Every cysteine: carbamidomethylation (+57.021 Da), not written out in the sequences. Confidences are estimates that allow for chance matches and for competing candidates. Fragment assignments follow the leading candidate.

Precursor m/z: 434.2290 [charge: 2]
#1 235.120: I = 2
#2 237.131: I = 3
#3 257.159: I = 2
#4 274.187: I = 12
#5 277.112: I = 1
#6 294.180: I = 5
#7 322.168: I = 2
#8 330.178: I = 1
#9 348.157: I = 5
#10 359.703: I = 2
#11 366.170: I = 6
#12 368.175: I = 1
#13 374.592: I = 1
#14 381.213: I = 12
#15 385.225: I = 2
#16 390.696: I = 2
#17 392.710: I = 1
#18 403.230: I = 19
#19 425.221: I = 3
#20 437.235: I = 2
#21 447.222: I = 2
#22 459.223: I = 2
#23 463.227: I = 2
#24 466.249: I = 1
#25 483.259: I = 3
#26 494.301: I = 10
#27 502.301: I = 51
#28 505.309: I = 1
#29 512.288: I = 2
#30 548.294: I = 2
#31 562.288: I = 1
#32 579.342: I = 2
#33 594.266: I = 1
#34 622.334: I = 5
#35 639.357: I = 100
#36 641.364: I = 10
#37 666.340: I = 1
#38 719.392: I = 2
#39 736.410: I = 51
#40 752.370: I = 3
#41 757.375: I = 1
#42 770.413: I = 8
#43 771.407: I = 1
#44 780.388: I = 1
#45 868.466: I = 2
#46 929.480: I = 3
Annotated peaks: {"274.187": "y2", "403.230": "y3", "502.301": "y4", "639.357": "y5", "736.410": "y6", "594.266": "b5", "257.159": "y2-NH3", "622.334": "y5-NH3", "359.703": "y6-H2O++", "447.222": "b4-H2O", "425.221": "parent-H2O++", "235.120": "internal-PH", "463.227": "internal-PHVE"}
Sequence: MPHVEVR
P(correct): 99%
Formula: C37H62N12O10S; Calculated monoisotopic mass: 866.4433 Da; Mass error: +0.2 ppm; Intensity explained: 71%; Backbone bonds with an ion: 5 of 6; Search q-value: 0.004; Order taken from the database: V6-R7

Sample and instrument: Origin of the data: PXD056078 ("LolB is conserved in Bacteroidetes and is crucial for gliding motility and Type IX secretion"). Material from Flavobacterium johnsoniae was analysed. Proteolytic enzyme: trypsin. Source instrument: timsTOF Pro.